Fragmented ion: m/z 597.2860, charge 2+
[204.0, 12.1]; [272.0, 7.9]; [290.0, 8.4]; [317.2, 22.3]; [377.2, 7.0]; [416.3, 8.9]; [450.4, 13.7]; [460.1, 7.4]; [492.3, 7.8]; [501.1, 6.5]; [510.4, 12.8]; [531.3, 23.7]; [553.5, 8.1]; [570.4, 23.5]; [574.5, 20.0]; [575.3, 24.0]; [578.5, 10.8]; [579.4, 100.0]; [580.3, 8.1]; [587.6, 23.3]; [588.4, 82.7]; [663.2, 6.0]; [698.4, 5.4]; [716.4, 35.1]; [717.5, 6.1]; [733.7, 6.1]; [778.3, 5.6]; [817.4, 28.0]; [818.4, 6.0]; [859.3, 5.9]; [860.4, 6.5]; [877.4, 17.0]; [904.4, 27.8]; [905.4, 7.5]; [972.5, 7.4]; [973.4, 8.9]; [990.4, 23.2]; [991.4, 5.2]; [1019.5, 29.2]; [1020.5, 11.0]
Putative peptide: SSDSTNADVLGK (prob. 99%)
Matched intensity: 63% | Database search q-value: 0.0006 | Residues the ladder does not order: N6-A7, G11-K12
Fragment annotation: y2 204.0, y3 317.2, y4 416.3, y5 531.3, y7 716.4, y8 817.4, y9 904.4, y10 1019.5, y10++ 510.4, b3 290.0, b4 377.2, b7 663.2, b8 778.3, b9 877.4, b10 990.4, y7-H2O 698.4, b3-H2O 272.0, b5-H2O 460.1, b9-H2O 859.3, b9-NH3 860.4, b10-H2O 972.5, b10-NH3 973.4, p-H2O++ 588.4, y7 isotope 717.5, y8 isotope 818.4, y9 isotope 905.4, b10 isotope 991.4, y10 isotope 1020.5

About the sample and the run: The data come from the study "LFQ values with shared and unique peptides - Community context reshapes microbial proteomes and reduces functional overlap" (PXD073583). The sample: medium: YCFA medium. Proteins were proteolysed with trypsin. Which fragmentation method? CID. The fragment scans are low resolution (about ±0.5 m/z).